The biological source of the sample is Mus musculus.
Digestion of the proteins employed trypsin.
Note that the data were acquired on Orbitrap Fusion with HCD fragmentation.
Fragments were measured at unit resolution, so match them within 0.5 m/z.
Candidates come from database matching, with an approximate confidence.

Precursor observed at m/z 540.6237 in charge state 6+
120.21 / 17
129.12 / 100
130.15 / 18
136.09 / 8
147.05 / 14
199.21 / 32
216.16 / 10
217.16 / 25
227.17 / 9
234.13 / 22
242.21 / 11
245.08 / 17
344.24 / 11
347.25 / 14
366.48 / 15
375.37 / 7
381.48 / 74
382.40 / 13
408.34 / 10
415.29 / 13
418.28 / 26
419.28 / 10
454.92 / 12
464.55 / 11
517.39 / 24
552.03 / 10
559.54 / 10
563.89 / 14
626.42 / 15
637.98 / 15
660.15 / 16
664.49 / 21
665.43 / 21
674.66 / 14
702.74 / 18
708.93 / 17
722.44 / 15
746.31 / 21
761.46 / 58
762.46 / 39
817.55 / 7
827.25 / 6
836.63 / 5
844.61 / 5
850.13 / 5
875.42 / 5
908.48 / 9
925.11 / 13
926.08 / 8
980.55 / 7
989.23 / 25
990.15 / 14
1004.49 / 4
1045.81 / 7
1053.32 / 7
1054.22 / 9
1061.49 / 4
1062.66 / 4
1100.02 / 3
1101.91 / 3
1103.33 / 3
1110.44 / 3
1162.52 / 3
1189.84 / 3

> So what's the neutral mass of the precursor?
The expression (m/z − 1.00728) × 6 evaluates to 3237.699 Da.

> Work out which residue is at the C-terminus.
That is lysine (K).

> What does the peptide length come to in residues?
It has 28 residues.

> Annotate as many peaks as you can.
120.21 = Imm-F, 129.12 = y1-H2O, 147.05 = y1, 199.21 = a2, 216.16 = y2-H2O, 217.16 = y2-NH3, 227.17 = b2, 234.13 = y2, 347.25 = y3, 381.48 = y7^2, 418.28 = y4, 419.28 = y4+i, 454.92 = y8^2, 464.55 = b8^2, 517.39 = y5, 637.98 = y16^3, 664.49 = y6, 761.46 = y7, 908.48 = y8

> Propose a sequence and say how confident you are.
ILKGQLHHNTGEETRLEMDKFPFVALSK (confidence 0.99)

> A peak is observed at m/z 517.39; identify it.
The signal at m/z 517.39 is annotated y5: the last 5 residues (VALSK), charge 1+.

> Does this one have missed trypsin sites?
3: after K3, R15 and K20.

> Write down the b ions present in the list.
b2 and b8.